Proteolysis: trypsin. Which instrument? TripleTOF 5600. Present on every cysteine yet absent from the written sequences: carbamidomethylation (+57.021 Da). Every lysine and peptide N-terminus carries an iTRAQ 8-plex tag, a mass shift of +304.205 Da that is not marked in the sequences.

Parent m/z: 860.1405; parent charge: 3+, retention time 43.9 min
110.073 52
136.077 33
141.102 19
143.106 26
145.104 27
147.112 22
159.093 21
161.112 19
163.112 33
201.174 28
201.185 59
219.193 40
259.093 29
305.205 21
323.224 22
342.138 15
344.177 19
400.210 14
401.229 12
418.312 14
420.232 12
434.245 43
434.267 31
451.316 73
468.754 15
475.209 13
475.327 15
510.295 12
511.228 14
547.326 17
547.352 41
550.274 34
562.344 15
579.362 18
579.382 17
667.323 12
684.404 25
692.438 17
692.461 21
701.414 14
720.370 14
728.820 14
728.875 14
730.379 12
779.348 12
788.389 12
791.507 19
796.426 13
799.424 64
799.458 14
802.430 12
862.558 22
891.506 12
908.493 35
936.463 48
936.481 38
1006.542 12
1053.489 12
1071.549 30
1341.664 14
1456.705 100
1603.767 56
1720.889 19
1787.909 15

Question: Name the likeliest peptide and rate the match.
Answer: EIHDHYIEDFIAVLQK
Conf.: almost certain
Competing matches: nothing close

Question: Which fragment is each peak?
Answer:
y1 451.316
y2 579.382
y3 692.461
y5 862.558
b3 684.404
b4 799.424
b4^2 400.210
b5 936.481
b5^2 468.754
b6^2 550.274
b8 1341.664
b9 1456.705
b10 1603.767
b12 1787.909
y2-NH3 562.344
a5 908.493
imm. H 110.073
imm. Y 136.077

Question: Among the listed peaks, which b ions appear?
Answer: b3, b4, b5, b6, b8, b9, b10 and b12.

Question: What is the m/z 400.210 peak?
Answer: You are looking at b4^2 at m/z 400.210, which corresponds to the first 4 residues (EIHD), charge 2+.